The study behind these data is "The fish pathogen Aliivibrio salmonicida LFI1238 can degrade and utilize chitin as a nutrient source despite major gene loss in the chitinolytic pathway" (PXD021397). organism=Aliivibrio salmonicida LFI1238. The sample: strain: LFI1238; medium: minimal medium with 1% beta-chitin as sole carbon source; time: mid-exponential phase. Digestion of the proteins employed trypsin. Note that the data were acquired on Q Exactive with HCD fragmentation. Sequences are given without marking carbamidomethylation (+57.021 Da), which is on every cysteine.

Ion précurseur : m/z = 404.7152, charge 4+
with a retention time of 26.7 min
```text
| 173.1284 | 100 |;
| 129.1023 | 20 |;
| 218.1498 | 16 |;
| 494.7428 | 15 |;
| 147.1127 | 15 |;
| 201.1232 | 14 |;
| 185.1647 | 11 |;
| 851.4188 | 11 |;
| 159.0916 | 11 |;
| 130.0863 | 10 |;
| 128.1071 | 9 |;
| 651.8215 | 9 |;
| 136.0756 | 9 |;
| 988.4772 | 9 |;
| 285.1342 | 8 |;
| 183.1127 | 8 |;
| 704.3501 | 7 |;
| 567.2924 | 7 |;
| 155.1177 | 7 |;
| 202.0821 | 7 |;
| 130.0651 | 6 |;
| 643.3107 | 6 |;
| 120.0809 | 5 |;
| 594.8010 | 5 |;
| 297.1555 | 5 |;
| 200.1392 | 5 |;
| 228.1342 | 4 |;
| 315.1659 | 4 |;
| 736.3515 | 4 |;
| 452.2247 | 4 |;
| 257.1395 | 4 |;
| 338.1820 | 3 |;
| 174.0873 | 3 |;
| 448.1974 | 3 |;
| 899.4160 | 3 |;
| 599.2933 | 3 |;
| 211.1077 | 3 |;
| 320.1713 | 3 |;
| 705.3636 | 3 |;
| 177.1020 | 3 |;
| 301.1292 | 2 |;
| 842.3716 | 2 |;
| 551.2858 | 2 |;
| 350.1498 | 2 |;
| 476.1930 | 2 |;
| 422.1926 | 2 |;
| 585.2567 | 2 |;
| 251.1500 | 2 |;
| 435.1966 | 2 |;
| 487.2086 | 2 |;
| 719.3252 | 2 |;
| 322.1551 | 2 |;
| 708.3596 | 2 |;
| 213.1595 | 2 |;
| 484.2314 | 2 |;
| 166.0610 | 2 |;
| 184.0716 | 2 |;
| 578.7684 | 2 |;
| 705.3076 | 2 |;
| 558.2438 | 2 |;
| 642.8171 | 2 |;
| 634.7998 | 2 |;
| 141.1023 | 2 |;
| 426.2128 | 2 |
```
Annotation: 147.1127 (y1 +K), 218.1498 (y2 +A), 567.2924 (y4 +YW), 704.3501 (y5 +H), 851.4188 (y6 +F), 426.2128 (y6^2), 988.4772 (y7 +H), 494.7428 (y7^2), 551.2858 (y8^2 +I), 594.8010 (y9^2 +S), 651.8215 (y10^2 +N), 708.3596 (y11^2 +I), 201.1232 (b2 +TV), 129.1023 (y1-H2O), 130.0863 (y1-NH3), 200.1392 (y2-H2O), 642.8171 (y10-H2O^2), 643.3107 (y10-NH3^2), 183.1127 (b2-H2O), 173.1284 (a2), 174.0873 (internal NS-CO), 184.0716 (internal NS-H2O), 185.1647 (internal VI-CO), 202.0821 (internal NS), 213.1595 (internal VI), 228.1342 (internal IN), 251.1500 (internal IH), 257.1395 (internal HF-CO), 285.1342 (internal HF), 297.1555 (internal INS-H2O), 301.1292 (internal HY), 315.1659 (internal INS), 320.1713 (internal SIH-H2O), 322.1551 (internal YW-CO), 338.1820 (internal SIH), 350.1498 (internal YW), 422.1926 (internal HFH), 448.1974 (internal FHY), 452.2247 (internal NSIH), 487.2086 (internal HYW), 558.2438 (internal HYWA), 585.2567 (internal HFHY), 120.0809 (Imm-F), 136.0756 (Imm-Y), 159.0916 (Imm-W)
First choice: TVINSIHFHYWAK, probability 99%
Mods: none; Formula: C78H110N20O18; Intensity explained: 86%; From protein: Exported protein, putative phage protein (VSAL_I1922, B6EGM7); Position in protein: 161-173; Taxon: Aliivibrio salmonicida; Measured neutral mass: 1614.832 Da; Order not fixed by the main ion series: T1-V2, Y10-W11